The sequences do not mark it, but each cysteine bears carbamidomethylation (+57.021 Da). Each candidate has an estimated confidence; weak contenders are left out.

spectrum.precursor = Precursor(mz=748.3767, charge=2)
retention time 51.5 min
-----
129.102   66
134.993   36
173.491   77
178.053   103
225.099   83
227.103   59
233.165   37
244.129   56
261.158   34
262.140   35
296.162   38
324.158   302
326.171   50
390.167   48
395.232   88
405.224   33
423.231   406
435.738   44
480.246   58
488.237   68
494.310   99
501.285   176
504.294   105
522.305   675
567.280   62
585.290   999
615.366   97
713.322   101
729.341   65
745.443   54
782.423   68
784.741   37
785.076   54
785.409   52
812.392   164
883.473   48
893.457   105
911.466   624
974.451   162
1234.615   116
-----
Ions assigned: 262.140 is y3, 488.237 is y5, 585.290 is y6, 974.451 is y9, 225.099 is b2, 522.305 is b5, 782.423 is b7, 911.466 is b8, 1234.615 is b11, 244.129 is y3-18, 567.280 is y6-18, 405.224 is b4-18, 504.294 is b5-18, 893.457 is b8-18, 494.310 is a5, 883.473 is a8, 227.103 is internal EP, 324.158 is internal EPP, 326.171 is internal PEV, 390.167 is internal PYE, 480.246 is internal PPEVG
Proposed peptides:
* HSVVVPYEPPEVGS, 99%
Mods: none
Chemical formula: C68H102N16O22
Intensity explained: 69%
Bond coverage: 6 of 13
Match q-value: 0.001
From protein: Cellular tumor antigen p53 (TP53, P04637)
Protein positions: 214-227
Protein's organism: Homo sapiens
Measured neutral mass: 1494.739 Da
Cleavage: one end was not made by the enzyme

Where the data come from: The biological source of the sample is Homo sapiens. Experimental condition: material: recombinant acetylated p53 with Sirt1; genotype: p53 wild type (tetrameric), acetylated by p300; treatment: Sirt1 deacetylation with NAD+; time: 0 min after Sirt1 addition; extract: ArgC digest. Fragmentation: HCD.